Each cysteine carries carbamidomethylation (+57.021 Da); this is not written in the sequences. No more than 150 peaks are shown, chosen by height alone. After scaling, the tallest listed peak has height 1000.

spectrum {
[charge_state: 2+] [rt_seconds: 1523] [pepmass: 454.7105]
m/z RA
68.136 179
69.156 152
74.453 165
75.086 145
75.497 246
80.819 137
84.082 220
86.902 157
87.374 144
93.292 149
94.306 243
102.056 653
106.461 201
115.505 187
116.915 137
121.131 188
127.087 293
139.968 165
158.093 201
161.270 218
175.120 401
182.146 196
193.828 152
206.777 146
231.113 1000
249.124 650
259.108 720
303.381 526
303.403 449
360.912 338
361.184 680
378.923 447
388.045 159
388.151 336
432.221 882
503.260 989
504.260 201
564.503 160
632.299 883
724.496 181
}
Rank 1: EFEAAGER
How sure: near certain, 99%
PTMs: none | Molecular formula: C38H57N11O15 | Precursor mass error: +3.2 ppm | Bonds covered: 5 of 7 | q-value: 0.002 | Measured neutral mass: 907.406 Da | Residues whose order the peaks leave open: E1-F2, G6-E7
Annotated peaks: 503.260 is y5, 632.299 is y6, 432.221 is y4, 259.108 is b2-H2O, 361.184 is y3, 102.056 is a1, 249.124 is a2, 175.120 is y1, 388.151 is b3-H2O, 158.093 is y1-NH3, 504.260 is y5 iso1

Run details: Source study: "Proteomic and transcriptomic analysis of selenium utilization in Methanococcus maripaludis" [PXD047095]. Species: Methanococcus maripaludis. Peptides were produced with trypsin as the protease. Fragmentation: HCD; instrument: Q Exactive.